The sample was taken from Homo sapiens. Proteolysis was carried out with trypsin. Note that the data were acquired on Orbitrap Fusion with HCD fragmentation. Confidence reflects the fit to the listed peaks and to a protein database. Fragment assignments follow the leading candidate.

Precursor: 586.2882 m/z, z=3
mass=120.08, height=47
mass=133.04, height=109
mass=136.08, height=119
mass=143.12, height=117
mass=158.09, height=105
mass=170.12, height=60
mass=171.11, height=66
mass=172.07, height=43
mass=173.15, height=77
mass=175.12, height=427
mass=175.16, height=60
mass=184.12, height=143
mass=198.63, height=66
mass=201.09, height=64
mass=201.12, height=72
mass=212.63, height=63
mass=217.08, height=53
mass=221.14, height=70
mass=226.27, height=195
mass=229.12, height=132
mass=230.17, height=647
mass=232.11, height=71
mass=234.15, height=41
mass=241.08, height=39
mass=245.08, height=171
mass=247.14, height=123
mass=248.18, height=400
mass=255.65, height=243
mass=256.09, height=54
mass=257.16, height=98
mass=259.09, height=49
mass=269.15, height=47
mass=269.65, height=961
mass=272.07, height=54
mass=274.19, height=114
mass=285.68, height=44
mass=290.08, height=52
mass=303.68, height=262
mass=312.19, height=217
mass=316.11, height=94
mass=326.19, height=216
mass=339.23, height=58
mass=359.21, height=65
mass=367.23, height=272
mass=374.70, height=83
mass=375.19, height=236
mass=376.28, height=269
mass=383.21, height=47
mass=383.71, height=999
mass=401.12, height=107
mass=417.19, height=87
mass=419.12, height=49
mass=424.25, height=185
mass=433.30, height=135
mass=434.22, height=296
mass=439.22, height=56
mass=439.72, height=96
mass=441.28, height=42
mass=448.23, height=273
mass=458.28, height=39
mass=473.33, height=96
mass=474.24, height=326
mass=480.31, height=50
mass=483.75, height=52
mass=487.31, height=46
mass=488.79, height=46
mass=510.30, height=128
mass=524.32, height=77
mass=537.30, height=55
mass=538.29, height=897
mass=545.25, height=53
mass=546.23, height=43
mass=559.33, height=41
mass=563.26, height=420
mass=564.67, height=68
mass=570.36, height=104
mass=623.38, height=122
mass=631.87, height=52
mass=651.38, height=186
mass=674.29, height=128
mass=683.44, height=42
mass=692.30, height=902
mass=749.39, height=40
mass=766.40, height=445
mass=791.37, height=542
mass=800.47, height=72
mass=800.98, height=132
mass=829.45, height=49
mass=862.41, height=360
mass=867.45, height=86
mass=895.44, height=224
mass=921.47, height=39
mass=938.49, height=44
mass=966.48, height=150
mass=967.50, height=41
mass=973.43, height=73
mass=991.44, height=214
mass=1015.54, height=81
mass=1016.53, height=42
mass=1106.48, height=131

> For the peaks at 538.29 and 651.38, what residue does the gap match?
The spacing comes out at 113.09. That corresponds to leucine or isoleucine (L/I), residue mass 113.08.

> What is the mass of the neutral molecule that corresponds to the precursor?
Taking the proton mass 1.00728 off the m/z and then multiplying by 3 gives 1755.843 Da.

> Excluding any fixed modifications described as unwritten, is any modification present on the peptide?
Yes. Modification list: a TMT 6/10/11-plex tag on the N-terminus and carbamidomethylation on C11.

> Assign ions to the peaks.
y1 at 175.12; y2 at 274.19; y3 at 434.22; y4 at 563.26; y5 at 692.30; y6 at 791.37; y7 at 862.41; y8 at 991.44; y9 at 1106.48; b1 at 367.23; b1++ at 184.12; b2 at 424.25; b2++ at 212.63; b3 at 538.29; b3++ at 269.65; b4 at 651.38; b4++ at 326.19; b5 at 766.40; b5++ at 383.71; b6 at 895.44; b6++ at 448.23; b7 at 966.48; b7++ at 483.75; y1-NH3 at 158.09; y2-NH3 at 257.16; y3-NH3 at 417.19; y4-H2O at 545.25; y4-NH3 at 546.23; y5-H2O at 674.29; y8-H2O at 973.43; b5-H2O++ at 374.70; b5-NH3++ at 375.19; b6-H2O++ at 439.22; b6-NH3++ at 439.72; a1 at 339.23; a3 at 510.30; a4 at 623.38; a6 at 867.45; a7 at 938.49; internal AV-CO at 143.12; internal AV at 171.11; internal GN at 172.07; internal EA at 201.09; internal LD-CO at 201.12; internal DE-CO at 217.08; internal LD at 229.12; internal EE-H2O at 241.08; internal DE at 245.08; internal EE at 259.09; internal EC(cam)-H2O at 272.07; internal EC(cam) at 290.08; internal DEA at 316.11; internal EEC(cam) at 419.12; imm(C(cam)) at 133.04; tag ion at 230.17

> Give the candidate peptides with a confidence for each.
(tmt)-HGNLDEAVEEC(cam)VR
ID confidence: 0.99

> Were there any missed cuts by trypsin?
It has none.

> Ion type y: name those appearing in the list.
y1, y2, y3, y4, y5, y6, y7, y8 and y9.